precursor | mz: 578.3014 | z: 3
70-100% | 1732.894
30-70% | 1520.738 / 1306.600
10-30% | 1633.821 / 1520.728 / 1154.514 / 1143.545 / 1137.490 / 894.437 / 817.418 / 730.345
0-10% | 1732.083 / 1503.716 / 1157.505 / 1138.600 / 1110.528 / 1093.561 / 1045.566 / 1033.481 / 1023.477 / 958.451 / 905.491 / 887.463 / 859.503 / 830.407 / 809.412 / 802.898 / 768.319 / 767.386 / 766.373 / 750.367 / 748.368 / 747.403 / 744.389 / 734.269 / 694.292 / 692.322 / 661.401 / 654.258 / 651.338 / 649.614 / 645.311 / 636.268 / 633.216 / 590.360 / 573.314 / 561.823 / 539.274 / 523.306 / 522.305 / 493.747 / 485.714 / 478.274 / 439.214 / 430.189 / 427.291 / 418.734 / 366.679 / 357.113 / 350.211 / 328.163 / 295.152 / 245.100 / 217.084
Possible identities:
1) VLK[hydroxyisobutyryl]YANEVSSHGGASK [0.90]
Modified residues: hydroxyisobutyrylation on K3; Monoisotopic mass: 1731.8792 Da; Error: +1.8 ppm; Share of listed intensity explained: 65%; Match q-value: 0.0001; Protein's organism: Mus musculus; Observed mass: 1731.882 Da; Order not shown by the fragments: E7-V8, S9-A14, S15-K16
Matched peaks: 730.345 is y8, 958.451 is y10, 1143.545 is y12, 1306.600 is y13, 1520.738 is y14, 1633.821 is y15, 817.418 is y15(2+), 427.291 is b3, 590.360 is b4, 661.401 is b5, 750.367 is b14(2+), 1503.716 is y14-NH3, 887.463 is b7-NH3, 1732.894 is prec

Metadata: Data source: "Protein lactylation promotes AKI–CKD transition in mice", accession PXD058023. Organism of origin: Mus musculus. Sample conditions: material: kidney. The sample was digested using trypsin. Instrument: timsTOF Pro. These are deconvoluted peaks, so an ion of higher charge, the precursor included, can appear at its 1+ m/z.